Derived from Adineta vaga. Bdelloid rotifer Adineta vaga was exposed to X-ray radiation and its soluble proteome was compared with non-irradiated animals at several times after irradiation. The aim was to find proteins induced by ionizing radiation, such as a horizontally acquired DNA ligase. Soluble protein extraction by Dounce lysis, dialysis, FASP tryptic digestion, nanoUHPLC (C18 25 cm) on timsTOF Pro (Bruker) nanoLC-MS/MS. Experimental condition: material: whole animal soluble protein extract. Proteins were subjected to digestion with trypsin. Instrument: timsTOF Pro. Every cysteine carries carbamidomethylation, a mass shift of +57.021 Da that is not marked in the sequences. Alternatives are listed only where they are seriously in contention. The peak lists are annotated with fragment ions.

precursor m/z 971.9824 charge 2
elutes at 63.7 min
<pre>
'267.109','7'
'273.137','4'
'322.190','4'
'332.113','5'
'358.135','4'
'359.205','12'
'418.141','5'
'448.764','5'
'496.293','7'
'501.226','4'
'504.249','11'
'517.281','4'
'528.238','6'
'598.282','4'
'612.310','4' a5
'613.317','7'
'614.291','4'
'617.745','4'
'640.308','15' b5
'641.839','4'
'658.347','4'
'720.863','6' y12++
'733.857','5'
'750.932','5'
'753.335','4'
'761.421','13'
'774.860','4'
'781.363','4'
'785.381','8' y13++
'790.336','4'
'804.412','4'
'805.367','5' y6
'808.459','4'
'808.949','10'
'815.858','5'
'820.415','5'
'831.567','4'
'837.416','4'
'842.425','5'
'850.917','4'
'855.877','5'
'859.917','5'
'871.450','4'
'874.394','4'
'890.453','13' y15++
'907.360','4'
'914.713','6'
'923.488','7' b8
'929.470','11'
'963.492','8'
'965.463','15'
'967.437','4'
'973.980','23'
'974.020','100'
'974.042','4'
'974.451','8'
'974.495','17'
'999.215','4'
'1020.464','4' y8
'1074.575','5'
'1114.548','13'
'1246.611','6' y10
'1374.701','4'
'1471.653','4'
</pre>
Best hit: YPIEHGIITNWDDIEK
Reliability: highly likely, 90%
Modified residues: none
Elemental formula: C89H131N21O28
Share of listed intensity explained: 13%
Bonds covered: 7 of 15
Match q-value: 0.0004
Stretches of unproven order: P2-I3, T9-N10, W11-K16